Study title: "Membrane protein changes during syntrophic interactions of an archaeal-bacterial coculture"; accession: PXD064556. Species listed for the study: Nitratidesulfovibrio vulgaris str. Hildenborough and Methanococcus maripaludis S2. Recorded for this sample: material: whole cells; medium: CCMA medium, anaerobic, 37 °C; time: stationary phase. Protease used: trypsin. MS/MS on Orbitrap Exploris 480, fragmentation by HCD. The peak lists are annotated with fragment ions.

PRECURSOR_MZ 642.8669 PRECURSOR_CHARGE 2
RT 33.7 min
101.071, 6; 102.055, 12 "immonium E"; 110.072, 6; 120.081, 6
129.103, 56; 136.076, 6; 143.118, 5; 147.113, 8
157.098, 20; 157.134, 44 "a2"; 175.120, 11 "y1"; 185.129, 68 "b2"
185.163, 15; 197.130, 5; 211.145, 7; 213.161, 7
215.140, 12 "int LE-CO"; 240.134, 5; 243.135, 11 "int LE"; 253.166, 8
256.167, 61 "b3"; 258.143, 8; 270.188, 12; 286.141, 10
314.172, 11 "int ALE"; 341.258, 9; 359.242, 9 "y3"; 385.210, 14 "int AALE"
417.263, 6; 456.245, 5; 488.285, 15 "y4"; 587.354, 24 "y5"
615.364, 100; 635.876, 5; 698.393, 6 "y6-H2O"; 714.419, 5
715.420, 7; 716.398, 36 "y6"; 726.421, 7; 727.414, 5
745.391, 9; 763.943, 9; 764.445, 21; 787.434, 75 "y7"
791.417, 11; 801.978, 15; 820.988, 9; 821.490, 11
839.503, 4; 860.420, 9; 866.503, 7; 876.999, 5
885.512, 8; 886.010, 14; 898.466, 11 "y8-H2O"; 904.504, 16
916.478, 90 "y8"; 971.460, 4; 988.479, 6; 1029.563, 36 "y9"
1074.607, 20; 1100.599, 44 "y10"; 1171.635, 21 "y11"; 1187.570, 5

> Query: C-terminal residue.
Arginine [R].

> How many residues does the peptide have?
It contains 12 residues.

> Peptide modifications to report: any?
No, none.

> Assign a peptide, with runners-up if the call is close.
IAALEAEVEALR [99%]

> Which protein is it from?
Sensory/regulatory protein RpfC (Dvul_2265, A0A0H3AAB0, Nitratidesulfovibrio vulgaris), residues 19 to 30.

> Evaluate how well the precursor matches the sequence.
Calc. m/z 642.8615, error +8.3 ppm.